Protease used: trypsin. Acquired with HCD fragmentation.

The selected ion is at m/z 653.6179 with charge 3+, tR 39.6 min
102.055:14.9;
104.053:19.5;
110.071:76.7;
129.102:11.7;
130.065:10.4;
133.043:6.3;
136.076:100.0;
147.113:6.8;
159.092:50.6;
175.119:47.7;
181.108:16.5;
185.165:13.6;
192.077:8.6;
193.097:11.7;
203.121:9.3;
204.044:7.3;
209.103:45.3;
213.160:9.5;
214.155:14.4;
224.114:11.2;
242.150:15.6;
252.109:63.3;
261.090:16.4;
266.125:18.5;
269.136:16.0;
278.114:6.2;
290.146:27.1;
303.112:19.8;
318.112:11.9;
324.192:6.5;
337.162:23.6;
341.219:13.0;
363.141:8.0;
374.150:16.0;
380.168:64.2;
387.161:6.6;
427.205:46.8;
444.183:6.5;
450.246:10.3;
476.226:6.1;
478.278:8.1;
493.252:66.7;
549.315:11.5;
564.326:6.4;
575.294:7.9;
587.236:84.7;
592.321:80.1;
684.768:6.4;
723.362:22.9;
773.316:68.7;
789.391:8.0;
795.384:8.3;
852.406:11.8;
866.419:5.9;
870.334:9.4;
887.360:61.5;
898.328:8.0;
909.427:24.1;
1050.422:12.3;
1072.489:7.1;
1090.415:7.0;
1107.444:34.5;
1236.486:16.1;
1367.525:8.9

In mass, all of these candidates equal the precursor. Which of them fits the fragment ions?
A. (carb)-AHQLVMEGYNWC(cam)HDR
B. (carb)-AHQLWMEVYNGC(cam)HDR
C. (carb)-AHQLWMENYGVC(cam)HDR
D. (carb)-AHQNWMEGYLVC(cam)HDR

A fits best.

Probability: 99%
Fragment ions: 175.119: y1 | 290.146: y2 | 427.205: y3 | 587.236: y4 | 773.316: y5 | 387.161: y5 2+ | 887.360: y6 | 444.183: y6 2+ | 1050.422: y7 | 1107.444: y8 | 1236.486: y9 | 1367.525: y10 | 252.109: b2 | 380.168: b3 | 493.252: b4 | 592.321: b5 | 723.362: b6 | 852.406: b7 | 909.427: b8 | 1072.489: b9 | 870.334: y6-NH3 | 1090.415: y8-NH3 | 363.141: b3-NH3 | 476.226: b4-NH3 | 575.294: b5-NH3 | 224.114: a2 | 564.326: a5 | 185.165: int. LV-CO | 213.160: int. LV | 214.155: int. QL-CO | 242.150: int. QL | 261.090: int. ME | 266.125: int. HQ | 278.114: int. YN | 318.112: int. MEG | 341.219: int. QLV | 478.278: int. HQLV | 102.055: immonium E | 104.053: immonium M | 110.071: immonium H | 133.043: immonium C(cam) | 136.076: immonium Y | 159.092: immonium W